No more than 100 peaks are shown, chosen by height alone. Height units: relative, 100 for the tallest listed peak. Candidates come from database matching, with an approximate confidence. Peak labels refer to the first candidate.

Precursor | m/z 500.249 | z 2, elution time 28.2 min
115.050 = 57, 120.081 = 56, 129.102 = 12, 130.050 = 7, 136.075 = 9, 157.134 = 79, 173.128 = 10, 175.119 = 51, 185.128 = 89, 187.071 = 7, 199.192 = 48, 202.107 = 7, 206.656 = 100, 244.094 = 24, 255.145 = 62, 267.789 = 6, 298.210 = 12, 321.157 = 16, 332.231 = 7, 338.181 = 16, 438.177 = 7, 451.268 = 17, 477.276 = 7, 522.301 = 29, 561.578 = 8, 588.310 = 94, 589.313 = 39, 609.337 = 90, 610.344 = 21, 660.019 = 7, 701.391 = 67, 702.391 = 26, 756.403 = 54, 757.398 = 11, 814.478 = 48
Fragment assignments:
175.119	y1
338.181	y2
451.268	y3
522.301	y4
609.337	y5
756.403	y6
115.050	b2
244.094	b3
321.157	y2-NH3
120.081	Imm-F
136.075	Imm-Y
610.344	y5 M+1
Peptide: GGEFSAIYR (prob. 99%)
Modifications: none | Intensity explained: 37% | Cleavages seen: 7 of 8 | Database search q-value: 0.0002 | Organism: Pyrococcus furiosus

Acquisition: Source species: Pyrococcus furiosus. His-tag pulldown on MagneHis beads from lysed cells, acetone precipitation, SDS-PAGE with 23 gel slices, in-gel trypsin digestion, C18 nanoLC, Q Exactive HF DDA Top30; Mascot-merged results per lane. Recorded for this sample: strain: HisOnly; material: His-tag affinity eluate from cell lysate; genotype: plasmid expressing 6xHis-tag only; treatment: pulldown bait: His-tag only (control); time: 12 hours growth; medium: half-strength SME with yeast extract, peptone, pyruvate; setting: 95 °C, anaerobic. The digestion used trypsin. Note that the instrument was Q Exactive HF.